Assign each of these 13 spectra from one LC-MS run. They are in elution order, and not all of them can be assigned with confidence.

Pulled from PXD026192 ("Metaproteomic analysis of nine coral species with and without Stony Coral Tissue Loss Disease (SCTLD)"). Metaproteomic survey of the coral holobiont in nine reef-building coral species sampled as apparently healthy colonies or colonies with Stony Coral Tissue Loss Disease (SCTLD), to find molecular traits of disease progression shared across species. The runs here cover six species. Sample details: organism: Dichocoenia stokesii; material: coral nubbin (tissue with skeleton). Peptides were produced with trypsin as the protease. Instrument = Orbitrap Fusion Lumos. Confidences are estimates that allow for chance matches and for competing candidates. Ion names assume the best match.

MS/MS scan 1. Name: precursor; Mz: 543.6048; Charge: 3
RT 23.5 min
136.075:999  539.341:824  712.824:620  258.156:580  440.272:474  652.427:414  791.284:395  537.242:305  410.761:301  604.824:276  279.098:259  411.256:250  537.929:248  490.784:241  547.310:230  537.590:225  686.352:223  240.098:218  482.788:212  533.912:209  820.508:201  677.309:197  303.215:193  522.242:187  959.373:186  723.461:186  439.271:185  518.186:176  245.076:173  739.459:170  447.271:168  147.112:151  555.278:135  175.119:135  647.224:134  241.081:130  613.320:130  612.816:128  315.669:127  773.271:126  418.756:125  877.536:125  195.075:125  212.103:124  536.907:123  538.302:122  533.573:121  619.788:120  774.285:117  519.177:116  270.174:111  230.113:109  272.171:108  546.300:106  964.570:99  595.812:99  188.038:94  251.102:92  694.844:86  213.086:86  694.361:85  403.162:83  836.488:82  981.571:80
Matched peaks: no ion series assigned
Assignment: no reliable match
Precursor neutral mass: 1627.793 Da

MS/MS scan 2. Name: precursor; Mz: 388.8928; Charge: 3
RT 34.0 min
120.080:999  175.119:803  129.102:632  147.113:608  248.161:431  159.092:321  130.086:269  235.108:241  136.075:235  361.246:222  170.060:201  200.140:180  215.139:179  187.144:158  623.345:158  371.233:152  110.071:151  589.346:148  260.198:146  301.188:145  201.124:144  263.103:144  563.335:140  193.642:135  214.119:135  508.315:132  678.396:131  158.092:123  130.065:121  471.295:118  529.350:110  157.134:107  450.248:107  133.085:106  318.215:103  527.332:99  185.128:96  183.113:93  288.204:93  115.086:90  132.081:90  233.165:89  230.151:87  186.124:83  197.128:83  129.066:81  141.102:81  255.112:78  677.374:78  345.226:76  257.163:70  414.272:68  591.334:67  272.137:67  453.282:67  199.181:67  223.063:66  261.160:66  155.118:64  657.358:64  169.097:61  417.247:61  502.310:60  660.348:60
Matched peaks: imm F at 120.08, y1-H2O at 129.10, y1-NH3 at 130.09, y1 at 147.11, b2-NH3 at 183.11, b2 at 200.14, y2-H2O at 230.15, y2 at 248.16, b3 at 301.19, y3 at 361.25, b4 at 414.27, b9-H2O++ at 450.25, b5-H2O at 453.28, b5 at 471.30, y4 at 508.32, y5 at 623.35, b7 at 657.36
Assignment: KATIGADFLTK
ID confidence: 99%
Backbone bonds with an ion: 9 of 10
Precursor neutral mass: 1163.657 Da

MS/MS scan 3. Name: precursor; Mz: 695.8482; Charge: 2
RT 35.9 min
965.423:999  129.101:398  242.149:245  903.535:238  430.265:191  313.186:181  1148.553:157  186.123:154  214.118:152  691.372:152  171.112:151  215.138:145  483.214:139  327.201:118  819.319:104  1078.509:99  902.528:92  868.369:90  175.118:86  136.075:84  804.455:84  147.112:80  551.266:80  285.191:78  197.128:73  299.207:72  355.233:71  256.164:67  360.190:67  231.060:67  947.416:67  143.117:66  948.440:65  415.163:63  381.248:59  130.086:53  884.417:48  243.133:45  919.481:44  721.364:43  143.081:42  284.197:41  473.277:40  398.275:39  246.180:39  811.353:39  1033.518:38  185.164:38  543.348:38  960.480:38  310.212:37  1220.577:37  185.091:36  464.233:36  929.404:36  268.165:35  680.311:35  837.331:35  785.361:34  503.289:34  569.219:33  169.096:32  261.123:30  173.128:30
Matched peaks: y1-H2O at 129.10, y1-NH3 at 130.09, a2 at 143.12, y1 at 147.11, b2 at 171.11, internal AAA at 214.12, b3 at 242.15, internal AAL at 256.16, internal LPG at 268.17, a4 at 285.19, b4 at 313.19, internal AAAL at 327.20, internal PGME at 415.16, y4 at 464.23, y9++ at 483.21, y5 at 551.27, y6 at 680.31, y7 at 811.35, y8 at 868.37, y9-H2O at 947.42, y9 at 965.42, y10 at 1078.51, y12 at 1220.58
Assignment: VAAALPGMESTTDK
ID confidence: 85%
Backbone bonds with an ion: 10 of 13
Precursor neutral mass: 1389.682 Da

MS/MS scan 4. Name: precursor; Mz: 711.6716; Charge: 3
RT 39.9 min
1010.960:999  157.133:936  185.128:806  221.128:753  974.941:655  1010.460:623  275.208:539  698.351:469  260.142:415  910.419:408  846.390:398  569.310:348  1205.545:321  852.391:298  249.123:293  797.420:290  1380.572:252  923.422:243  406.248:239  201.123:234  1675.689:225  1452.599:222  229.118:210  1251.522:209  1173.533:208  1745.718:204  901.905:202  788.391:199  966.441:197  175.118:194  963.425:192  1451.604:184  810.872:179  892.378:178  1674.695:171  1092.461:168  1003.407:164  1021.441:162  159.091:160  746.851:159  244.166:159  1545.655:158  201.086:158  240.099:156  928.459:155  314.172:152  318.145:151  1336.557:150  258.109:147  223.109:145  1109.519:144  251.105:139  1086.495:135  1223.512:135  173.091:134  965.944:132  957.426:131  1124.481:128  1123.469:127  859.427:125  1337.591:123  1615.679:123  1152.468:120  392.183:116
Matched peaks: a2 at 157.13, b2 at 185.13, y2 at 275.21, b3 at 314.17, y3 at 406.25, y4 at 569.31, y5 at 698.35, y12++ at 810.87, y13++ at 846.39, y14-NH3++ at 901.91, y14++ at 910.42, y15-H2O++ at 965.94, y15-H2O++ isotope at 966.44, y15++ at 974.94, y16++ at 1010.46, y16++ isotope at 1010.96
Assignment: LAEQAER[Methyl]YEEMAEYMKK
ID confidence: 25%
Alternatives: LAEQAE[Methyl]RYEEMAEYMKK (prob. 20%); LAEQAERYE[Methyl]EMAEYMKK (prob. 20%); LAEQAERYEE[Methyl]MAEYMKK (prob. 20%)
Too few site-determining ions to place the modification firmly.
Precursor neutral mass: 2131.993 Da

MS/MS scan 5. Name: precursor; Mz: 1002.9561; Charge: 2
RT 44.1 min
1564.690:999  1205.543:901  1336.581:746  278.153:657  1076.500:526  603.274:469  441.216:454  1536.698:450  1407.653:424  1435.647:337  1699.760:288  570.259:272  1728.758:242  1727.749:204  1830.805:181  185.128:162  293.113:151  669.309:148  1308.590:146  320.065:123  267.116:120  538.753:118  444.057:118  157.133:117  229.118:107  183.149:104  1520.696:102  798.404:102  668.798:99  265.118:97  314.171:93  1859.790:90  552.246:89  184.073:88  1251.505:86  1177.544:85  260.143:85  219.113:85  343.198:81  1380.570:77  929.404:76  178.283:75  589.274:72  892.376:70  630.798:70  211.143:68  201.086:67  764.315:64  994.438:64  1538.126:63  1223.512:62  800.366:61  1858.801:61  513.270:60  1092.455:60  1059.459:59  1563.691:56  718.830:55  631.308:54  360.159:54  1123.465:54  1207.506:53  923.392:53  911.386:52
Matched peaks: a2 at 157.13, b2 at 185.13, y2-H2O at 260.14, y2 at 278.15, b3 at 314.17, y3 at 441.22, b5 at 513.27, y4-H2O at 552.25, y4 at 570.26, b7 at 798.40, prec-NH3++ at 994.44, y9 at 1207.51, a12 at 1407.65, b12 at 1435.65, a13 at 1536.70, y12 at 1563.69, b13 at 1564.69, a14 at 1699.76, b14 at 1727.75, b14 isotope at 1728.76, a15 at 1830.81, b15 at 1858.80, b15 isotope at 1859.79
Assignment: LAEQAERYE[Methyl]EMAEYMK
ID confidence: 40%
Alternatives: LAEQAERYEE[Methyl]MAEYMK (prob. 40%)
Too few site-determining ions to place the modification firmly.
Precursor neutral mass: 2003.898 Da

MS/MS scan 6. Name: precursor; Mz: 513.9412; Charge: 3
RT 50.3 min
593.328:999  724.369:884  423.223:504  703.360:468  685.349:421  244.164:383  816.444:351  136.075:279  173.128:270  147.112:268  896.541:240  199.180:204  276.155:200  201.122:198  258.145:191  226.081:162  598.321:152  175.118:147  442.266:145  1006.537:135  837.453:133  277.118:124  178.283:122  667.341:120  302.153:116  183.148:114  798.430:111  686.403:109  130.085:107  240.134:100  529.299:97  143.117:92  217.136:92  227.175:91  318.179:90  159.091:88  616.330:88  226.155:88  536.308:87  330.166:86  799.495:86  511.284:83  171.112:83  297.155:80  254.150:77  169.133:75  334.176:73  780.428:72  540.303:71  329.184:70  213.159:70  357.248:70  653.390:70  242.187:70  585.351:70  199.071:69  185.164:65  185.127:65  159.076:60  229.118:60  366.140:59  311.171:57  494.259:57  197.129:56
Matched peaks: y1-NH3 at 130.09, internal GI-CO at 143.12, y1 at 147.11, internal GI at 171.11, internal LS-CO at 173.13, internal AL at 185.13, internal LS at 201.12, b2-H2O at 240.13, b2 at 258.15, y2 at 276.16, internal FE at 277.12, internal LMG at 302.15, b3-H2O at 311.17, internal GIF at 318.18, b3 at 329.18, y3 at 423.22, b4 at 442.27, b5-H2O at 511.28, b5 at 529.30, y4 at 536.31, y5 at 593.33, b6-H2O at 598.32, b6 at 616.33, b7-H2O at 685.35, b7 at 703.36, y6 at 724.37, b8-H2O at 798.43, b8 at 816.44, y7 at 837.45
Assignment: KEALSSSLMGIFEK
ID confidence: 99%
Backbone bonds with an ion: 12 of 13
Precursor neutral mass: 1538.802 Da

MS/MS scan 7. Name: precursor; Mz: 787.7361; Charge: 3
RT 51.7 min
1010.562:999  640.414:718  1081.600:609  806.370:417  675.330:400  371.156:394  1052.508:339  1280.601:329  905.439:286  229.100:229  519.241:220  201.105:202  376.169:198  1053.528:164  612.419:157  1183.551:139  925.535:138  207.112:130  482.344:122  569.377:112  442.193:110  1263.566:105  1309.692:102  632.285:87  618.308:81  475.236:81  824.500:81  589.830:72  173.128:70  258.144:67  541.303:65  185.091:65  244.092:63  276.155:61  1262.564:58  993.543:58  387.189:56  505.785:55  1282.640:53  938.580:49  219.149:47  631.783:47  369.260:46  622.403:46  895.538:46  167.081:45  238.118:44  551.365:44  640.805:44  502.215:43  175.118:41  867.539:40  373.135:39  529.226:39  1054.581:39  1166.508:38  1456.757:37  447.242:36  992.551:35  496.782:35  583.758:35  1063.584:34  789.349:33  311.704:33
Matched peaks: no ion series assigned
Assignment: no confident match
Precursor neutral mass: 2360.186 Da

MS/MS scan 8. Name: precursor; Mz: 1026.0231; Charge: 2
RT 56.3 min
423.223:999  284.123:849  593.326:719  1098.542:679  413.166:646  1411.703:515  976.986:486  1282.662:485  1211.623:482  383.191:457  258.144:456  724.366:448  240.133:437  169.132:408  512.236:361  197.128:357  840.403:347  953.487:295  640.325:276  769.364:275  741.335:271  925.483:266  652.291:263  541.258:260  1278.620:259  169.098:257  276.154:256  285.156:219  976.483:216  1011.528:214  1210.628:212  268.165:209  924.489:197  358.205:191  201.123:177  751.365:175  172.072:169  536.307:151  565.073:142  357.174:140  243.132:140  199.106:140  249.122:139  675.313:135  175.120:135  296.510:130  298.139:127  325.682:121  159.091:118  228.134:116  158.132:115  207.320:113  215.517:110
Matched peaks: no ion series assigned
Assignment: none found
Precursor neutral mass: 2050.032 Da

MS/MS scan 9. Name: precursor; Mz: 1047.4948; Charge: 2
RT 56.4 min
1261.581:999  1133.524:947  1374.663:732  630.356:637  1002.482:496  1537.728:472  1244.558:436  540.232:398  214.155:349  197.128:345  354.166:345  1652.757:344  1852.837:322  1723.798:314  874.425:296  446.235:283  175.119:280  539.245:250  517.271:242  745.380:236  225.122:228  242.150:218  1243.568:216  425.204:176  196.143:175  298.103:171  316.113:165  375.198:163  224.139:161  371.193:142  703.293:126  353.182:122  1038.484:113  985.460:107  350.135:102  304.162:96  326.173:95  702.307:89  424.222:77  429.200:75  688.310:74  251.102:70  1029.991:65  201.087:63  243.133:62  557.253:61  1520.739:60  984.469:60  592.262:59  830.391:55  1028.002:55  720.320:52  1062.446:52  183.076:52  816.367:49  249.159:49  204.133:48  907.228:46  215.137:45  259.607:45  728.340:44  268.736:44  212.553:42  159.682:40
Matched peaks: no ion series assigned
Assignment: unknown
Precursor neutral mass: 2092.975 Da

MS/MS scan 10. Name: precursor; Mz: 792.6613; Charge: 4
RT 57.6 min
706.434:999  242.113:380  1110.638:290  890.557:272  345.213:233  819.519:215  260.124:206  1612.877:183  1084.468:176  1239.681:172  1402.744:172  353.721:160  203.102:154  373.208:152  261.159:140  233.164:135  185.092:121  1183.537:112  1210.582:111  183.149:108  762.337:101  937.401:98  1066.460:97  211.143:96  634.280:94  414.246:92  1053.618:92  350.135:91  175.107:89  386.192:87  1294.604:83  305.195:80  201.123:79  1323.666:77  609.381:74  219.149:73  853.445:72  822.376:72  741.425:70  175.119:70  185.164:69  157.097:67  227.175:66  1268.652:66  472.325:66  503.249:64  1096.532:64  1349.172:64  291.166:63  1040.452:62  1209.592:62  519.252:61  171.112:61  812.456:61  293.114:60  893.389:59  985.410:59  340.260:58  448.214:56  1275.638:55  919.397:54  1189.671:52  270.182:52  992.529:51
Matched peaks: internal GV at 157.10, internal GI at 171.11, a2 at 175.11, y1 at 175.12, internal PI-CO at 183.15, b2-H2O at 185.09, internal TV at 201.12, b2 at 203.10, internal PI at 211.14, internal IL at 227.18, b3-H2O at 242.11, b3 at 260.12, internal GIV at 270.18, internal YE at 293.11, y5++ at 305.20, a4 at 345.21, internal YEG at 350.14, y6++ at 353.72, b4 at 373.21, y4 at 472.33, internal PIYE at 503.25, y5 at 609.38, y6 at 706.43, y7 at 819.52, y8 at 890.56, y9 at 1053.62, y10 at 1110.64, y11 at 1239.68, y12 at 1402.74, y14 at 1612.88
Assignment: TTGIVFD[Dehydrated]SGDGVSHTVPIYEGYALPHAILR
ID confidence: 15%
Alternatives: TTGIVFDSGD[Dehydrated]GVSHTVPIYEGYALPHAILR (prob. 15%)
Too few site-determining ions to place the modification firmly.
Precursor neutral mass: 3166.616 Da

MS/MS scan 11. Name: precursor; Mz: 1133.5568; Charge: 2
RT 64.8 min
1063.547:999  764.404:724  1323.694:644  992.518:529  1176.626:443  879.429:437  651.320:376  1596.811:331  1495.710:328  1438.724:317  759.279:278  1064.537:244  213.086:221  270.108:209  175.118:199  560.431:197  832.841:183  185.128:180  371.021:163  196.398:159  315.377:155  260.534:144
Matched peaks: y1 at 175.12, b2 at 185.13, internal PD at 213.09, internal PDG at 270.11, y6 at 651.32, y7 at 764.40, y8 at 879.43, y9 at 992.52, y10 at 1063.55, y11 at 1176.63, y12 at 1323.69, y13 at 1438.72
Assignment: AIPDGSEVGDFLALDLGGTNFR picked at isotope +2
ID confidence: 90%
Backbone bonds with an ion: 10 of 21
Precursor neutral mass: 2265.099 Da (M+2 peak)

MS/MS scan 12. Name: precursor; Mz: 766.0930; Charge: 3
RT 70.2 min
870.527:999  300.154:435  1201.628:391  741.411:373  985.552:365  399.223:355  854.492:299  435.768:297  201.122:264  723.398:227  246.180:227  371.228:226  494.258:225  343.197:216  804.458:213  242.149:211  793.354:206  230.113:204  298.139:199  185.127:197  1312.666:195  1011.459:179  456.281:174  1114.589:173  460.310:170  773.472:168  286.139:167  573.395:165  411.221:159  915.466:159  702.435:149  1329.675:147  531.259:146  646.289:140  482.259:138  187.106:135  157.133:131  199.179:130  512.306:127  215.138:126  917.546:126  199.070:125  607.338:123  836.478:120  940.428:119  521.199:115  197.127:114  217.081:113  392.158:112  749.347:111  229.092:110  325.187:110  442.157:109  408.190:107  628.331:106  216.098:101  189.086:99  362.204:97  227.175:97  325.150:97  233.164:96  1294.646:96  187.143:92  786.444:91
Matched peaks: a2 at 157.13, b2 at 185.13, b3 at 300.15, a4 at 371.23, b4 at 399.22, b5 at 512.31, b7-H2O at 723.40, b7 at 741.41, b8-H2O at 836.48, b8 at 854.49
Assignment: IADVLTQLLQSEDPAELAIVR picked at isotope +2
ID confidence: 55%
Precursor neutral mass: 2295.257 Da (M+2 peak)

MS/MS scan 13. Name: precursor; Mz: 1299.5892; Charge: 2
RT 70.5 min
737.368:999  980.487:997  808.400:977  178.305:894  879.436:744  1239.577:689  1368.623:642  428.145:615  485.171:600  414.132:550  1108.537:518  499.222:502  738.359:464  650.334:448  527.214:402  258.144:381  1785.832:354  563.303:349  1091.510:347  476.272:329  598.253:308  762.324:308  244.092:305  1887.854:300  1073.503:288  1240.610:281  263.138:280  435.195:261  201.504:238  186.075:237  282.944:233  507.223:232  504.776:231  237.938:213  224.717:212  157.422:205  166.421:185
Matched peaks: y2-H2O at 258.14, internal YV at 263.14, internal C[Trioxidation]YV at 414.13, b3 at 428.15, y4 at 476.27, internal C[Trioxidation]YVA at 485.17, a4 at 499.22, b4 at 527.21, y5 at 563.30, b5 at 598.25, y6 at 650.33, y7 at 737.37, y8 at 808.40, y9 at 879.44, y10 at 980.49, y11-NH3 at 1091.51, y11 at 1108.54, y12 at 1239.58, y13 at 1368.62, y17 at 1887.85
Assignment: LC[Trioxidation]YVALDFEQEMQTAASSSSLEK
ID confidence: 85%
Backbone bonds with an ion: 14 of 22
Precursor neutral mass: 2597.164 Da